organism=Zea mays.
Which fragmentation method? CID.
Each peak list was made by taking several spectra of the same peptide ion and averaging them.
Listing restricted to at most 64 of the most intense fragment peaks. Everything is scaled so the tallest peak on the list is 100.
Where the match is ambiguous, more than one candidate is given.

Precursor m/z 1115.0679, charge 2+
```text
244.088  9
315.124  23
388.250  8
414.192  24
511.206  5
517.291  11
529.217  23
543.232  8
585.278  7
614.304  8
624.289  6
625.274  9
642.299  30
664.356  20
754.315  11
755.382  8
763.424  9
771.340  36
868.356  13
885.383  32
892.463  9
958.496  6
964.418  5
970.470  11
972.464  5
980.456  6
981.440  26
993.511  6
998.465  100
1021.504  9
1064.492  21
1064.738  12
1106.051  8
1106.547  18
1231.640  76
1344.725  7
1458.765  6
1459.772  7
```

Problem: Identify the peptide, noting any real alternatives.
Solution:
* NEAVDLENIPIEEVFEQLK [99%]

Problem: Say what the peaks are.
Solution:
* 388.250 = y3 +QLK
* 517.291 = y4 +E
* 664.356 = y5 +F
* 763.424 = y6 +V
* 892.463 = y7 +E
* 1021.504 = y8 +E
* 1231.640 = y10 +PI
* 1344.725 = y11 +I
* 1458.765 = y12 +N
* 993.511 = y17++
* 244.088 = b2 +NE
* 315.124 = b3 +A
* 414.192 = b4 +V
* 529.217 = b5 +D
* 642.299 = b6 +L
* 771.340 = b7 +E
* 885.383 = b8 +N
* 998.465 = b9 +I
* 511.206 = b5-H2O
* 624.289 = b6-H2O
* 625.274 = b6-NH3
* 754.315 = b7-NH3
* 868.356 = b8-NH3
* 980.456 = b9-H2O
* 981.440 = b9-NH3
* 614.304 = a6
* 970.470 = a9
* 1106.051 = precursor-H2O++
* 1106.547 = precursor-NH3++
* 1459.772 = y12 iso1

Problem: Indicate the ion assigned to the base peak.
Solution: m/z 998.465 represents b9, namely the first 9 residues (NEAVDLENI), charge 1+.